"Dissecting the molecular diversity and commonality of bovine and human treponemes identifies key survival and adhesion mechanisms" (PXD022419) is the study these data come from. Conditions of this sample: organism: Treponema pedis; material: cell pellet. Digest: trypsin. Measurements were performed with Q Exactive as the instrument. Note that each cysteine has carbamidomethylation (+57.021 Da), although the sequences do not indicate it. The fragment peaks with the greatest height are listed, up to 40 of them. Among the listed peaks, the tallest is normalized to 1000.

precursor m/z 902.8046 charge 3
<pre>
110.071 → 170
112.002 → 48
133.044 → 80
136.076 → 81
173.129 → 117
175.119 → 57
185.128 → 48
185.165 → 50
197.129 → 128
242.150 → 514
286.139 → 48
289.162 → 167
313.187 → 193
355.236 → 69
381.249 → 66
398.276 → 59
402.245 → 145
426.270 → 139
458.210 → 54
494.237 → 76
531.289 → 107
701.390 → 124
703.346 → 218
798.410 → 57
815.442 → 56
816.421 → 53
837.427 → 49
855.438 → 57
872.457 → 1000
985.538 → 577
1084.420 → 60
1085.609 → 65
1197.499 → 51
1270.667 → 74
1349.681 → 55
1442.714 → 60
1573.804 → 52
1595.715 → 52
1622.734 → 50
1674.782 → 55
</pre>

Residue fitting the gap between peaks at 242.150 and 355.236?
The difference is 113.086, which corresponds to leucine or isoleucine (L/I), residue mass 113.084.

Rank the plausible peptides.
GALLALGDLHATMGDGEVIGNGIEIGGR
Confidence: very high, 99%
Alternative assignments: none found

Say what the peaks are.
  175.12 y1
  289.16 y3
  402.25 y4
  531.29 y5
  701.39 y7
  815.44 y8
  872.46 y9
  985.54 y10
  1270.67 y13
  1442.71 y15
  1674.78 y17
  242.15 b3
  355.24 b4
  426.27 b5
  798.41 y8-NH3
  855.44 y9-NH3
  398.28 a5
  185.13 int. AL
  286.14 int. LGD
  110.07 imm. H

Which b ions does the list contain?
b3, b4 and b5.

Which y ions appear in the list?
y1, y3, y4, y5, y7, y8, y9, y10, y13, y15 and y17.

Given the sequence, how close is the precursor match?
Calc. m/z 902.8008, error +4.2 ppm.

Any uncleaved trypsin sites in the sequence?
None.